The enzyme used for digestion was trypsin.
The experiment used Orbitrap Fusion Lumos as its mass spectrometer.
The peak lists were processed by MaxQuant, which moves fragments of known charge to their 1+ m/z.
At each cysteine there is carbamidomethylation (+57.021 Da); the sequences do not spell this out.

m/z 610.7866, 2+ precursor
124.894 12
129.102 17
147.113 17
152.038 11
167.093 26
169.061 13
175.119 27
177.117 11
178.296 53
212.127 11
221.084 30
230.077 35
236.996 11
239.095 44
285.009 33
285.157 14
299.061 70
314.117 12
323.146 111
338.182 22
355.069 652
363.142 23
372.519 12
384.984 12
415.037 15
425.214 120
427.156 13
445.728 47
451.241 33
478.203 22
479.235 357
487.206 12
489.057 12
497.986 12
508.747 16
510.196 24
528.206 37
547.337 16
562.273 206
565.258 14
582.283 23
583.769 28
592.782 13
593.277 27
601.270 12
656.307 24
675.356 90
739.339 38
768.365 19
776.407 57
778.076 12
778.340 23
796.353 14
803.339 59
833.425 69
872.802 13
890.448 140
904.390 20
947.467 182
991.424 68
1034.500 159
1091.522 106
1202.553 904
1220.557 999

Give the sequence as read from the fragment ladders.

The precursor appears at m/z 610.7866 with charge 2+; its neutral mass is 1219.559 Da.

Start at 19.018 (water plus a proton) and follow the y series from the C-terminus:
y1 175.119: +156.101 = R
y2 338.182: +163.063 = Y
y3 425.214: +87.032 = S
y4 562.273: +137.059 = H
y5 675.356: +113.083 = L/I
y6 776.407: +101.051 = T
y7 833.425: +57.018 = G
y8 890.448: +57.023 = G
y9 947.467: +57.019 = G
y10 1034.500: +87.033 = S
y11 1091.522: +57.022 = G
Beyond the last y ion, up to the whole peptide (MH+): 129.04 = E

The matched sequence, EGSGGGTLHSYR, has a theoretical mass of 1219.558 Da. The masses do not tell L from I, so that choice is not read from the ladders.

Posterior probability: 99%
Annotated peaks: y1 = 175.119, y2 = 338.182, y3 = 425.214, y4 = 562.273, y5 = 675.356, y6 = 776.407, y7 = 833.425, y8 = 890.448, y8^2+ = 445.728, y9 = 947.467, y10 = 1034.500, y11 = 1091.522, b9 = 796.353, y10-18^2+ = 508.747, b2-18 = 169.061, b6-18 = 427.156, b7-18 = 528.206, b9-18 = 778.340, a9 = 768.365, prec = 1220.557